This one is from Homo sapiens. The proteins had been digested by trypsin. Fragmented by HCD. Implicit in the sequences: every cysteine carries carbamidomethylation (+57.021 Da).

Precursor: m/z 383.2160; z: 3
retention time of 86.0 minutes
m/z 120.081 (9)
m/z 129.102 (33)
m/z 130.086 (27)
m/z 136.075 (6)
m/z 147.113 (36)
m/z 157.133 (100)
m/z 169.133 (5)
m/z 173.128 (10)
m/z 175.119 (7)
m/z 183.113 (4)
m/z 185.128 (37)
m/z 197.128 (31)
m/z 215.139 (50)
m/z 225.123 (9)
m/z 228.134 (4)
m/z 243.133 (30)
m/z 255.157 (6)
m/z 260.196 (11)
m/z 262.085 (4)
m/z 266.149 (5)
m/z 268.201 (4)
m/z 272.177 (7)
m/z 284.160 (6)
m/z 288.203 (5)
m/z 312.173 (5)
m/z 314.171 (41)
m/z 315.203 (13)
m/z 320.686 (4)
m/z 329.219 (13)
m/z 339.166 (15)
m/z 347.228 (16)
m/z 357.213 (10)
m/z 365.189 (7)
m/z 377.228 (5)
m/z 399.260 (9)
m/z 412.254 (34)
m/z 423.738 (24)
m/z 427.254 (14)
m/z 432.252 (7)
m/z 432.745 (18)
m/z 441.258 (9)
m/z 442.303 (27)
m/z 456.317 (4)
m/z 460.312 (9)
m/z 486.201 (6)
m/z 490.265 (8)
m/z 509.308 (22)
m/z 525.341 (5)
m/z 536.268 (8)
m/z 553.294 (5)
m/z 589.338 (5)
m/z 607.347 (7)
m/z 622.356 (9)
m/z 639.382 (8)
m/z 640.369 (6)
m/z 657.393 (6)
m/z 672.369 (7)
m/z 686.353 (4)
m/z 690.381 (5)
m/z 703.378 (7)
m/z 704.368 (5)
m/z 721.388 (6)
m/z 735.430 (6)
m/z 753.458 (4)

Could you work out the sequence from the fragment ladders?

In neutral form, the 3+ precursor at m/z 383.2160 has a mass of 1146.626 Da.

Take water plus a proton (19.018) as the start and read the y series from the C-terminus:
y1 147.113: +128.095 = K
y2 260.196: +113.083 = L/I
y3 347.228: +87.032 = S
y4 460.312: +113.084 = L/I
y5 607.347: +147.035 = M(+15.99)
y6 721.388: +114.041 = N
Taking the last y ion from MH+ leaves 426.25 = a gap, left open

We read the b series from the N-terminus, starting from a proton (1.007):
b2 185.128: +184.121 = a gap (could be A + L/I, in either order)
b3 314.171: +129.043 = E
b4 427.254: +113.083 = L/I

The steps fix {184.121}ELNM[+15.9949]LSLK, where a mass stands for residues that they leave open. Mass does not tell L from I, so L stands for either.

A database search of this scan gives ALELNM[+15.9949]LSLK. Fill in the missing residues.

Gap 184.121 -> AL (184.121)
Calculated mass 1146.632 Da; observed 1146.626 Da.

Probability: 99%
Identified fragments: 157.133 a2, 215.139 internal LE-CO, 314.171 b3, 185.128 b2, 147.113 y1, 129.102 y1-H2O, 243.133 internal LE, 442.303 y4-H2O, 130.086 y1-NH3, 347.228 y3, 427.254 b4, 329.219 y3-H2O, 260.196 y2, 399.260 a4, 225.123 internal LE-H2O, 460.312 y4, 607.347 y5, 703.378 y6-H2O, 721.388 y6, 657.393 y6-CH4SO, 589.338 y5-H2O, 704.368 y6-NH3, 262.085 internal NM[+15.9949], 228.134 internal LN